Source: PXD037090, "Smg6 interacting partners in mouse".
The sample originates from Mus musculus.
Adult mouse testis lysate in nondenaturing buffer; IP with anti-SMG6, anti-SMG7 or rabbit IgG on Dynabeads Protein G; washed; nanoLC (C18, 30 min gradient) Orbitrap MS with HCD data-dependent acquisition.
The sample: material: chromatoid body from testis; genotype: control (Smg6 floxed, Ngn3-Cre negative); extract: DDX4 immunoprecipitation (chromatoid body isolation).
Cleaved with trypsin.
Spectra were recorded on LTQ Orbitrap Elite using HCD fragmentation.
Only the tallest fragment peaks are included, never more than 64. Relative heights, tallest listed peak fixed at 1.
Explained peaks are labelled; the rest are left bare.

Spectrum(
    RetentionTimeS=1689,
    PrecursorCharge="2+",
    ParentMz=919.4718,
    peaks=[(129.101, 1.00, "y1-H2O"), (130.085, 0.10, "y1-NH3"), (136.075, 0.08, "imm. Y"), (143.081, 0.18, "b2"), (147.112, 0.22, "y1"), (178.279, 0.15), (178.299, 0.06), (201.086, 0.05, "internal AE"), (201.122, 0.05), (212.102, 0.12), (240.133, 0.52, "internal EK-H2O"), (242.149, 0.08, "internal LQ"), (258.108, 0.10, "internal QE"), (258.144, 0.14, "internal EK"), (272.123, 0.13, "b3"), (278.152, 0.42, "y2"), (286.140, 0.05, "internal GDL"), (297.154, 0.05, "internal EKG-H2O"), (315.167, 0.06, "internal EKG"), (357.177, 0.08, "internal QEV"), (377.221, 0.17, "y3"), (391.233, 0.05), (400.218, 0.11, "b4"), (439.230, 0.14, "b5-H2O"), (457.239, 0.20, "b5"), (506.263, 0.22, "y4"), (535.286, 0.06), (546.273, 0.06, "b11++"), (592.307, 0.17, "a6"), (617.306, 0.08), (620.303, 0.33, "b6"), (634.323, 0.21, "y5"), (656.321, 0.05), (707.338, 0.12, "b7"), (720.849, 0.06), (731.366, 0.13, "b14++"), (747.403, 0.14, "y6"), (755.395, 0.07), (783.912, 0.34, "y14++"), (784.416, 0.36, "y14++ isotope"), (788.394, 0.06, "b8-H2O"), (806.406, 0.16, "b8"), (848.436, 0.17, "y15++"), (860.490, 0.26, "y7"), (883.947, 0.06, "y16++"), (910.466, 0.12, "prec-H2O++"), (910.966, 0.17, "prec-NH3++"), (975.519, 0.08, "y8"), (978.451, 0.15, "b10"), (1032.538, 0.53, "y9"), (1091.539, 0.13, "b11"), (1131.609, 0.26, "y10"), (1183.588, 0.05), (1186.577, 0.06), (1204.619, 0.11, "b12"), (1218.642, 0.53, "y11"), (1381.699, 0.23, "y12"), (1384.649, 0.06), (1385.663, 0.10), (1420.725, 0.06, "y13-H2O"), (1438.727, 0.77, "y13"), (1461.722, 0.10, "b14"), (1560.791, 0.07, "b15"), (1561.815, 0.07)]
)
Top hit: AAEKGYSVGDLLQEVMK
Est. probability: 0.99
Modifications: none; Theoretical neutral mass: 1836.9292 Da; Error: -0.1 ppm; Intensity explained: 90%; Backbone bonds with an ion: 16 of 16; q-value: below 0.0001; Neutral mass: 1836.929 Da; Order not shown by the fragments: none